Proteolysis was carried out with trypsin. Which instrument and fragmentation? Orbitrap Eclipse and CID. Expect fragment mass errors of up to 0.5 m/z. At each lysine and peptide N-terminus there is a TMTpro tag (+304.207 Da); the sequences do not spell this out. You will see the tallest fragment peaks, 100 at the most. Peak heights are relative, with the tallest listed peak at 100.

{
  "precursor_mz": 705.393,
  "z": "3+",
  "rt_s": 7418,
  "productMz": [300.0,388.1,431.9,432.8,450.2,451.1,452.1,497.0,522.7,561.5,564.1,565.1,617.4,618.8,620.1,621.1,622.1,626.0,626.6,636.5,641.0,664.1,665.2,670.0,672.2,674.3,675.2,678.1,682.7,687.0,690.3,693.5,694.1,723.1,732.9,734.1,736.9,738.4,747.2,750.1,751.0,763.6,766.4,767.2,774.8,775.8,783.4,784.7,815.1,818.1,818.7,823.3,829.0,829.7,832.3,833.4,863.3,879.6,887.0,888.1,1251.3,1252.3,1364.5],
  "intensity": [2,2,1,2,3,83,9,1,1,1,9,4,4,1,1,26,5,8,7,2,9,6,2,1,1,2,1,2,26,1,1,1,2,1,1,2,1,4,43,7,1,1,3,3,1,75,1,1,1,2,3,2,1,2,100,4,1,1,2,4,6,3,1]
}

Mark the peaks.
451.1 y1 +K | 564.1 y2 +L | 621.1 y3 +G | 750.1 y4 +E | 664.1 b3 +M[Oxidation]IV | 1251.3 b8 | 626.0 b8++ | 682.7 b9++ +L | 747.2 b10++ +E | 775.8 b11++ +G | 832.3 b12++ +L | 622.1 y3 13C | 665.2 b3 13C | 751.0 y4 13C | 1252.3 b8 13C

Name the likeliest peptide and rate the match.
M[Oxidation]IVTNDQELEGLK
Confidence: high
Runners-up: none

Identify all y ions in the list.
y1, y2, y3 and y4.

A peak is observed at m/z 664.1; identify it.
Ion b3 is the peak at m/z 664.1: the first 3 residues (MIV), charge 1+.

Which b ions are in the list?
b3, b8, b9, b10, b11 and b12.